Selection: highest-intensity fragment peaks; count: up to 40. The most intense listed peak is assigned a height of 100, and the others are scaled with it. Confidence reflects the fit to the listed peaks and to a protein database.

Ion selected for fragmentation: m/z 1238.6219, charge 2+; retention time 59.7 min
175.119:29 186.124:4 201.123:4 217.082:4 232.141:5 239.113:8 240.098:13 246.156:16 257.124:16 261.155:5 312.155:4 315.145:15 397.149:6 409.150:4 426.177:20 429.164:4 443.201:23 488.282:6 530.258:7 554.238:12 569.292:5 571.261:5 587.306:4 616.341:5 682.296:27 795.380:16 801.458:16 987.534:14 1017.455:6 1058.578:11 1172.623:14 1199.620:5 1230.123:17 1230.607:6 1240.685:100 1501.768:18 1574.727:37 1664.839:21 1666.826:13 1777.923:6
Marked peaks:
- 217.082: internal DT
- 239.113: b2-H2O
- 240.098: b2-NH3
- 257.124: b2
- 261.155: y2
- 315.145: internal QW
- 426.177: b3-NH3
- 443.201: b3
- 488.282: y4
- 554.238: b4-NH3
- 571.261: b4
- 616.341: y5
- 682.296: b5-NH3
- 795.380: b6-NH3
- 801.458: y6
- 987.534: y7
- 1058.578: y8
- 1172.623: y9
- 1230.123: p-NH3 2+
- 1501.768: y12
- 1664.839: y13
- 1777.923: y14
Suggested sequence: QQWQQLYDTLNAWK[+57.0215]QNLNK, probability 0.90
Modifications: carbamidomethylation on K14
Calculated mass: 2475.2295 Da
Error: -0.1 ppm
Bonds covered: 13 of 18

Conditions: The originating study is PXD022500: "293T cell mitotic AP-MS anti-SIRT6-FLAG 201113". Derived from Homo sapiens. Experimental condition: strain: HEK293T; material: cells; treatment: paclitaxel (mitotic arrest); time: mitosis; medium: DMEM with 10% fetal bovine serum; extract: anti-FLAG immunoprecipitation, in-gel digest. The digestion used trypsin. Acquisition: HCD on Q Exactive HF.